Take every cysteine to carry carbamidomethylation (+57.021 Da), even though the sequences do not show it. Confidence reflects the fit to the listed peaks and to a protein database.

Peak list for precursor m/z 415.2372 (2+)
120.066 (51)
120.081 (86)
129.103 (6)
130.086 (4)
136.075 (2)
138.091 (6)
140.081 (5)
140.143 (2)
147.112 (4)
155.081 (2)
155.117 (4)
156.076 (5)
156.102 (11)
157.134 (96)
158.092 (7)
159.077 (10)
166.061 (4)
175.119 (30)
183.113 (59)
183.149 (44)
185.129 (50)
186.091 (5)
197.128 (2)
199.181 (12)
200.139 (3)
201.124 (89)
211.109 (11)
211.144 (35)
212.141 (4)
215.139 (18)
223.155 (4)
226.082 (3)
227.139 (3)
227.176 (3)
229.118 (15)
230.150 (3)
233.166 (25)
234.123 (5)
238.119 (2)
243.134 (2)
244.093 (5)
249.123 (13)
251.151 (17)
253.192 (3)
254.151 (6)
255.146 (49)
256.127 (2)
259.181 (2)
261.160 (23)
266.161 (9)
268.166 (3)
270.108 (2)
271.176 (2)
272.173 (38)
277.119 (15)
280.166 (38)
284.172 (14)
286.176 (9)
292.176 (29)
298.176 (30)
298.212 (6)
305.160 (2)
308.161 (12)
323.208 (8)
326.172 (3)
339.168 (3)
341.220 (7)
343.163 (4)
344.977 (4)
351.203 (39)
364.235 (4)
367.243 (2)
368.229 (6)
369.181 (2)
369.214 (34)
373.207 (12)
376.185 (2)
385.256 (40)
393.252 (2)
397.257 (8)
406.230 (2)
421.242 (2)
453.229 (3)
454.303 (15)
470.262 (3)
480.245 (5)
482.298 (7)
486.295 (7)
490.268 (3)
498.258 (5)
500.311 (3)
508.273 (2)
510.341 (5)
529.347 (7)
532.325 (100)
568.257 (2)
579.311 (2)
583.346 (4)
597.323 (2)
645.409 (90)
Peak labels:
mz,ion
120.066,y1
229.118,b2
326.172,b3
597.323,b6
215.139,y2-H2O
286.176,y3-H2O
373.207,y4-H2O
486.295,y5-H2O
583.346,y6-H2O
211.109,b2-H2O
308.161,b3-H2O
421.242,b4-H2O
508.273,b5-H2O
579.311,b6-H2O
201.124,a2
298.176,a3
406.230,parent-H2O^2
Sequence: EVPLSALT (about even)
Precursor neutral mass: 828.460 Da

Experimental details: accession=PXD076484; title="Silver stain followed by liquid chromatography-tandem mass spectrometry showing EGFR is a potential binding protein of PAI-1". Sample organism: Homo sapiens. Conditions of this sample: strain: Panc-1; material: pancreatic ductal adenocarcinoma cells; treatment: pull-down with bait Flag-PAI-1; extract: anti-Flag immunoprecipitate. The protein sample was treated with trypsin for digestion. Mass spectrometer Q Exactive Plus, fragmentation HCD.